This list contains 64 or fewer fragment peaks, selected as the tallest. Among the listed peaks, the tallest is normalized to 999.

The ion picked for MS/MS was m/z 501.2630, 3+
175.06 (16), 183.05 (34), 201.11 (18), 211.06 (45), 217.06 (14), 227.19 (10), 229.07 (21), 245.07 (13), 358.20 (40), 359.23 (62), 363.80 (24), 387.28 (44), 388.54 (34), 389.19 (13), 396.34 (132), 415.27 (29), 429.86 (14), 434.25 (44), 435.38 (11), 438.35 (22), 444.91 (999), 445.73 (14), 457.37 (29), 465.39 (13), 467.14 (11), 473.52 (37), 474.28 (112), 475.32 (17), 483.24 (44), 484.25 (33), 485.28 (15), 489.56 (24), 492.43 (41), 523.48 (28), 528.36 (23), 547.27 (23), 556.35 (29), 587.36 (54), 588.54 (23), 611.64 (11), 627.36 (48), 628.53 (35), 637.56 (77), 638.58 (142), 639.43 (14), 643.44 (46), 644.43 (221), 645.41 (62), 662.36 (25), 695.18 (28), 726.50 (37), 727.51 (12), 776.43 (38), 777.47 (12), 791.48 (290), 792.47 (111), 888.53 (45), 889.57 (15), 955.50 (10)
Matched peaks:
mz,ion
211.06,b2-H2O
229.07,b2
363.80,b7²⁺
434.25,y4
435.38,y4 13C
438.35,y8²⁺
457.37,b4
523.48,y10²⁺
547.27,y5
556.35,b5
627.36,b6
637.56,y12²⁺
644.43,y6-H2O
662.36,y6
726.50,b7
727.51,b7 13C
776.43,y7
777.47,y7 13C
Rank 1: DIDIVAVNDLTDAK, 99%
Intensity explained: 21%
Cleavages seen: 8 of 13

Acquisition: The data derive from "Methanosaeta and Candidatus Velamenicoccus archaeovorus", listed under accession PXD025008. Recorded for this sample: run type: fraction series; organism: Methanosaeta and Candidatus Velamenicoccus archaeovorus (enrichment culture); material: cells; medium: methanogenic medium with limonene as carbon source; fraction: gel slice 10. Proteins were proteolysed with trypsin. Run on LTQ Orbitrap Velos, fragmented with CID. Expect fragment mass errors of up to 0.5 m/z.